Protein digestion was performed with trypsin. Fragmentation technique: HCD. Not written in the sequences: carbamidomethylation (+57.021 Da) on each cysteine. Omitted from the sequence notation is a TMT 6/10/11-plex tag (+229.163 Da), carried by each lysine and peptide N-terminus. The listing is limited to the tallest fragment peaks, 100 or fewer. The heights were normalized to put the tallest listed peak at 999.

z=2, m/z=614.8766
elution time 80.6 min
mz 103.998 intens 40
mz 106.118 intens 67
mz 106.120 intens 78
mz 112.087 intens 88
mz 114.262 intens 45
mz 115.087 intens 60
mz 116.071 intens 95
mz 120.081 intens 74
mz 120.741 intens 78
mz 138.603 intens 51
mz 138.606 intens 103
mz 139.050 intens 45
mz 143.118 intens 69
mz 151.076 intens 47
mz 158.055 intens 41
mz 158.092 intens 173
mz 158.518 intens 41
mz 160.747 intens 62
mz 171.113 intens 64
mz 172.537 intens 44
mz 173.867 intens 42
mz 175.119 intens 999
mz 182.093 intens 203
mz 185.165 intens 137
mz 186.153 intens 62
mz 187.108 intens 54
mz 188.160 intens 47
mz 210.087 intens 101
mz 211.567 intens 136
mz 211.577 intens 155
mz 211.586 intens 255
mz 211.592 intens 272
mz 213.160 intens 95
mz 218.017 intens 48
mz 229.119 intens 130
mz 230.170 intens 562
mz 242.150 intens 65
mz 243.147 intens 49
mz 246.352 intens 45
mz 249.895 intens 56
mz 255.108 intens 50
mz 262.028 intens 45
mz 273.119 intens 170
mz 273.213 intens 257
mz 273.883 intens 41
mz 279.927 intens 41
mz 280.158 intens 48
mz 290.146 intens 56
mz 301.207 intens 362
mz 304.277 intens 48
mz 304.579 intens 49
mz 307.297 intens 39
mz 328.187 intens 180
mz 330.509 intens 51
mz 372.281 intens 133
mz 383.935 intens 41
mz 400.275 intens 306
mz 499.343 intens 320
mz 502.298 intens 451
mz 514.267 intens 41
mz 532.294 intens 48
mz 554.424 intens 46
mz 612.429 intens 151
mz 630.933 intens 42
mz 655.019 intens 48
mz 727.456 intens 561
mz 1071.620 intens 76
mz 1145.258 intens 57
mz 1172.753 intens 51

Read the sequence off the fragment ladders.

Neutral mass 1227.739 Da (precursor m/z 614.8766, 2+).

y series read C-terminus first; origin at water plus a proton (19.018):
y1 175.119: +156.101 = R
y2 290.146: +115.027 = D
y4 502.298: +212.152 = tentatively L/I + V, order unknown
Remainder from the last y ion to MH+: 726.45 = residues not identified by this step

In the b series, reading runs from the N-terminus and begins at a proton (1.007):
b1 301.207: +300.200 = A with the terminal +229.16
b2 400.275: +99.068 = V
b3 499.343: +99.068 = V
b4 612.429: +113.086 = L/I
b5 727.456: +115.027 = D

From these steps alone: AVVLD{212.152}DR. L = Leu or Ile.

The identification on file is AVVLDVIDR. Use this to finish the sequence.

VI accounts for the 212.152 gap (calc. 212.152).
Calculated mass 1227.739 Da; observed 1227.739 Da.

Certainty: near certain
Annotation: imm(R-NH3) (112.09), y1-NH3 (158.09), y1 (175.12), int. VL-CO (185.17), int. VL (213.16), int. LD (229.12), cleaved tag (230.17), y2-NH3 (273.12), a1 (273.21), y2 (290.15), b1 (301.21), int. VLD (328.19), a2 (372.28), b2 (400.28), b3 (499.34), y4 (502.30), b4 (612.43), b5 (727.46)